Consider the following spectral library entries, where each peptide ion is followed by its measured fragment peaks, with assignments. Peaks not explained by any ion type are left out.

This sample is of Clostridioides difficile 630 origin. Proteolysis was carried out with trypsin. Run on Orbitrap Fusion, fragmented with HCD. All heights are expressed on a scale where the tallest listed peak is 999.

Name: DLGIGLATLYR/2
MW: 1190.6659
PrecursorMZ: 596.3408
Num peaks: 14
171.113 68 int LG
175.118 113 y1
201.123 551 a2
228.134 47 int GIG
229.118 355 b2
286.140 527 b3
321.156 48 y2-NH3
338.184 36 y2
552.314 106 y4
623.354 284 y5
736.431 153 y6
793.459 999 y7
906.538 66 y8
963.561 313 y9
Confidence: 0.99

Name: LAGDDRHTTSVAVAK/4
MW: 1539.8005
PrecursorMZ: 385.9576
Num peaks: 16
147.113 656 y1
157.134 380 a2
159.113 134 y3²⁺
185.129 203 b2
200.140 191 y2-H2O
201.123 87 y2-NH3
218.150 999 y2
242.150 74 b3
258.145 237 int SVA
317.218 230 y3
359.193 77 int TSVA
388.255 474 y4
444.184 141 int GDDR
487.327 82 y5
518.744 104 b10-H2O²⁺
574.358 130 y6
Confidence: 0.99

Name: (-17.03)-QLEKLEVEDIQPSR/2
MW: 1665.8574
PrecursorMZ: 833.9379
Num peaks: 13
175.119 194 y1
197.127 186 a2
359.202 370 y3
577.338 266 b5-H2O
595.345 366 b5
600.348 362 y5
657.352 191 y11²⁺
715.385 149 y6
844.407 372 y7
943.488 436 y8
1054.529 238 y9-H2O
1072.526 999 y9
1185.611 579 y10
Confidence: 0.99